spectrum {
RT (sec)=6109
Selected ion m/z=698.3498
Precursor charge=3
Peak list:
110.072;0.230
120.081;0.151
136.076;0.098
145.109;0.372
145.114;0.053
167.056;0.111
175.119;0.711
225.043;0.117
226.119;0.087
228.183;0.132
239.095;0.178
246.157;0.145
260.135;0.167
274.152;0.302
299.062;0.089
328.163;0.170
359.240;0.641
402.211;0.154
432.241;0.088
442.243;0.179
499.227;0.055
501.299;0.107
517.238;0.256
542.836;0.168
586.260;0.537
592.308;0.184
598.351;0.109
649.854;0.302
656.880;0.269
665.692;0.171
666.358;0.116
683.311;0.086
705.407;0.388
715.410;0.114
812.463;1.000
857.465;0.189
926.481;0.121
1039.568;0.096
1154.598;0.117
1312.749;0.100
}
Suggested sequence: [iTRAQ4plex]-EQDS[Phospho]PPMK[iTRAQ4plex]PGALDAIR (prob. 99%)
Mods: an iTRAQ 4-plex tag on the N-terminus, phosphorylation on S4 and an iTRAQ 4-plex tag on K8
Calculated mass: 2092.0268 Da
Intensity explained: 69%
Backbone bonds with an ion: 10 of 15
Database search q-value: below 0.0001
From protein: Reticulon-1 (Rtn1, Q8K0T0)
Neutral mass: 2092.028 Da
Order taken from the database: P6-M7, G10-D13, A14-I15
Peak identities: [(175.119, "y1"), (359.240, "y3"), (715.410, "y7"), (812.463, "y8"), (542.836, "y9^2"), (1312.749, "y11"), (656.880, "y11^2"), (705.407, "y12^2"), (274.152, "b1"), (402.211, "b2"), (517.238, "b3"), (499.227, "b3-H2O"), (586.260, "b4-H3PO4"), (683.311, "b5-H3PO4"), (592.308, "b8-H3PO4^2"), (246.157, "a1"), (665.692, "prec-H3PO4^3"), (226.119, "int(PGA)"), (501.299, "int(PMK[iTRAQ4plex])"), (598.351, "int(PPMK[iTRAQ4plex])"), (145.109, "whole tag")]

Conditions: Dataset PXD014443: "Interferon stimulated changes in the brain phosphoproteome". In terms of species, the sample is from Mus musculus. Conditions of this sample: material: primary astrocytes; extract: singly phosphorylated peptides; fraction: 2. The proteins were cleaved with trypsin. Analysis was carried out on Q Exactive.